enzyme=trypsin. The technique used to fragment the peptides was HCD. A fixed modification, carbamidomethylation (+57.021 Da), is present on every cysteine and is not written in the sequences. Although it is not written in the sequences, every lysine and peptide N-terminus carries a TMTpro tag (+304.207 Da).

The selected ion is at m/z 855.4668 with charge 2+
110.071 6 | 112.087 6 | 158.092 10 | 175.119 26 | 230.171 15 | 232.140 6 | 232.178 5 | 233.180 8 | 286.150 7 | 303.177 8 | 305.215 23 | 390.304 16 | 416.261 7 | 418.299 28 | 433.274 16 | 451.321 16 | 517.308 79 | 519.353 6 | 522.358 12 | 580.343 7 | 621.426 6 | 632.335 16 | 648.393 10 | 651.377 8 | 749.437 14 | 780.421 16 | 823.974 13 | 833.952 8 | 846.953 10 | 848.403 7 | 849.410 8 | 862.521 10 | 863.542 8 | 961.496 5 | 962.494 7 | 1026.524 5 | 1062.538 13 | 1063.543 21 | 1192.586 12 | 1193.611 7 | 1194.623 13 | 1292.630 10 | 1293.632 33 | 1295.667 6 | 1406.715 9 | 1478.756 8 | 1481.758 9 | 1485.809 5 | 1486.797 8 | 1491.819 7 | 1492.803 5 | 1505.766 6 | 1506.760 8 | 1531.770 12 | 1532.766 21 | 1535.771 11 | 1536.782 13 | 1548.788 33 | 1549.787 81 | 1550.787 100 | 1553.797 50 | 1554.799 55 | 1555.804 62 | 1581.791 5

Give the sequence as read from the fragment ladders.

The 2+ precursor at m/z 855.4668 corresponds to a neutral mass of 1708.919 Da.

The y series goes from the C-terminus, and its starting value is water plus a proton (19.018):
y1 175.119: +156.101 = R
y2 232.140: +57.021 = G
y3 303.177: +71.037 = A
y4 416.261: +113.084 = L/I
y5 517.308: +101.047 = T
y6 632.335: +115.027 = D
y8 848.403: +216.068 = a gap, perhaps D + T, or E + S
y9 961.496: +113.093 = L/I
y10 1062.538: +101.042 = T
y12 1292.630: +230.092 = a gap, perhaps E + T, or M + V
From the last y ion up to MH+: 417.30 = L/I with the terminal +304.21

b ladder as read from the N-terminus, with a proton (1.007) as the base:
b1 418.299: +417.292 = L/I with the terminal +304.21
b2 519.353: +101.054 = T
b3 648.393: +129.040 = E
b4 749.437: +101.044 = T
b5 862.521: +113.084 = L/I
b? 1193.611: +331.090 = a stretch of undetermined residues

Combined: LTETL<gap 216.068>DTLAGR. These steps give only the mass of each gap. Each L may be isoleucine.

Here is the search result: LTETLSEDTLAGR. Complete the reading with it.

216.068 Da is SE, whose residues add up to 216.075.
Whole peptide: calculated 1708.917 Da, measured 1708.919.

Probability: 0.99
Fragment matches:
* 175.119 = y1
* 232.140 = y2
* 303.177 = y3
* 416.261 = y4
* 517.308 = y5
* 632.335 = y6
* 848.403 = y8
* 961.496 = y9
* 1062.538 = y10
* 1292.630 = y12
* 418.299 = b1
* 519.353 = b2
* 648.393 = b3
* 749.437 = b4
* 862.521 = b5
* 1193.611 = b8
* 158.092 = y1-NH3
* 286.150 = y3-NH3
* 390.304 = a1
* 846.953 = p-NH3²⁺
* 112.087 = imm R-NH3
* 305.215 = tag ion